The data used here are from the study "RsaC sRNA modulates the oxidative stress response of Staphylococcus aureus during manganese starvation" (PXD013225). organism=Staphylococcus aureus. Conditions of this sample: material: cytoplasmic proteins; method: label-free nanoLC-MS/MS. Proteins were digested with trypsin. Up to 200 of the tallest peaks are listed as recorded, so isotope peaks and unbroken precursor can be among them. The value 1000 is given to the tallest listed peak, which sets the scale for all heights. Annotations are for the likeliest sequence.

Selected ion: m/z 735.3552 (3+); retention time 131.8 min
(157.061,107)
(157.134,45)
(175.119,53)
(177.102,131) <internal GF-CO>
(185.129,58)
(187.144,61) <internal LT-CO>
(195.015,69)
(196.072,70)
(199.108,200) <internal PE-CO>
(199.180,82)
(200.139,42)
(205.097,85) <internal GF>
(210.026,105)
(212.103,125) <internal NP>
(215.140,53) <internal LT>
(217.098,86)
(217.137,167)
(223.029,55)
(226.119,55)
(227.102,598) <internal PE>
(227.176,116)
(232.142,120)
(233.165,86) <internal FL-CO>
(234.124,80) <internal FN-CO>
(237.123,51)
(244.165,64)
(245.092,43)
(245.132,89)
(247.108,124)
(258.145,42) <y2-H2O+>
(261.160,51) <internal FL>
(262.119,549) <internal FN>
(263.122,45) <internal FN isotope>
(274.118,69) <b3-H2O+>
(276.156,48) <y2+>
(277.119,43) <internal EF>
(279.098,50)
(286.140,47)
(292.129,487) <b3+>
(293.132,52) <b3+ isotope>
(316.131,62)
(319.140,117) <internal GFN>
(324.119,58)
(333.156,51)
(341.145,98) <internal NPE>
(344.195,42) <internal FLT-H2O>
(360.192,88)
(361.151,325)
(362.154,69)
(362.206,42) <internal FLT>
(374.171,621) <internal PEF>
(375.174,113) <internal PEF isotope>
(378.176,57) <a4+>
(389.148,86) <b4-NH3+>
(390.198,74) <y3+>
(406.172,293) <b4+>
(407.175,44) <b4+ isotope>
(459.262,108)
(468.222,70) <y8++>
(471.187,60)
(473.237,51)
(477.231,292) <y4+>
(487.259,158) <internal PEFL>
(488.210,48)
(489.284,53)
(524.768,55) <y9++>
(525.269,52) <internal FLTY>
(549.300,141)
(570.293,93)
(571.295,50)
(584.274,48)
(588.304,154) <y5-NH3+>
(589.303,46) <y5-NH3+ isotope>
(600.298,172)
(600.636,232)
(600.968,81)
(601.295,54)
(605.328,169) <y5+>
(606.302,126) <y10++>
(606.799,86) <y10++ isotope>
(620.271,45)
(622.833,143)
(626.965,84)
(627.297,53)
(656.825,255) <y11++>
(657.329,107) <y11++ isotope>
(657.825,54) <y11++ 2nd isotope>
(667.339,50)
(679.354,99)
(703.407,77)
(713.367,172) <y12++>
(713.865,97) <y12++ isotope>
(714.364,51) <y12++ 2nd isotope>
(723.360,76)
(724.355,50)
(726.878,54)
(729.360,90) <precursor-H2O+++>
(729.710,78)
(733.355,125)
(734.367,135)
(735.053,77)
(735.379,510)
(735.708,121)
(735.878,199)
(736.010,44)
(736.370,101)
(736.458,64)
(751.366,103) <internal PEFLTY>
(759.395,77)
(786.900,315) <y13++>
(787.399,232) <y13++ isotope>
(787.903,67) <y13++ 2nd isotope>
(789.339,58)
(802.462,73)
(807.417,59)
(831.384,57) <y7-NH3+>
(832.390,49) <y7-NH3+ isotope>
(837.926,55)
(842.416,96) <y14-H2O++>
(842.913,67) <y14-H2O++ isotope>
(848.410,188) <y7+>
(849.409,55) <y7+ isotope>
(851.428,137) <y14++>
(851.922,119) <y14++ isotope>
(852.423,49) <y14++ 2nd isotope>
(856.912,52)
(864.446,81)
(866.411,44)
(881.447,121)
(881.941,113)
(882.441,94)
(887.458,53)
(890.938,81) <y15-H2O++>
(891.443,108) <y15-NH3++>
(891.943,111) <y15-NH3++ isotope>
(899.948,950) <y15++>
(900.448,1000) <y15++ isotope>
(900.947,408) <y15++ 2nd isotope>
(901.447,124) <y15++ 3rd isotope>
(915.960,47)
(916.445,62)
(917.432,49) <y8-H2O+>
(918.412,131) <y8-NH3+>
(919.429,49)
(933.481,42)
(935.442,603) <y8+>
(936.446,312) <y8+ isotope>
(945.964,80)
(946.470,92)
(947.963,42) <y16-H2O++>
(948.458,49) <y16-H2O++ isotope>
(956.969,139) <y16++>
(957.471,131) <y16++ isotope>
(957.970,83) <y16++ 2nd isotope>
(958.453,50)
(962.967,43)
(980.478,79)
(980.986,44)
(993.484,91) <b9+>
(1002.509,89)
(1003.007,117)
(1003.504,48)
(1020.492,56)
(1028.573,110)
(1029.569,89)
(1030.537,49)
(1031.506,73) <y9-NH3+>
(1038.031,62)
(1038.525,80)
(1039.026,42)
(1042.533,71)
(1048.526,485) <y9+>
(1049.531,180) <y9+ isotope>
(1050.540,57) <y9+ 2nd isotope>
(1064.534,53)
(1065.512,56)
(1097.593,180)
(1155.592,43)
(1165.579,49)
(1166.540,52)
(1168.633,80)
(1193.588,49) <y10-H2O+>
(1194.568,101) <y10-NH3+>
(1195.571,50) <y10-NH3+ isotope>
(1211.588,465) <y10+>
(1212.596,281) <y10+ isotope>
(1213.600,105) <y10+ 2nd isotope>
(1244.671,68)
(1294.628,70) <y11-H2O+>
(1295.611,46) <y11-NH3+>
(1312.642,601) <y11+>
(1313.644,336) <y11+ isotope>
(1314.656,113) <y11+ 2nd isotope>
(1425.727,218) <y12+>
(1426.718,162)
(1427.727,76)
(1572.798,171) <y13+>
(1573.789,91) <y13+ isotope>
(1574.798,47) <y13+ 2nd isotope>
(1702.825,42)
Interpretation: SGFNPEFLTYLSNEKSNEK
Estimated confidence: 70%
Alternative assignments: SGFNPEFLTYISNEKSNEK (25%)
The sequence fits with Ile and with Leu.
Neutral mass: 2203.044 Da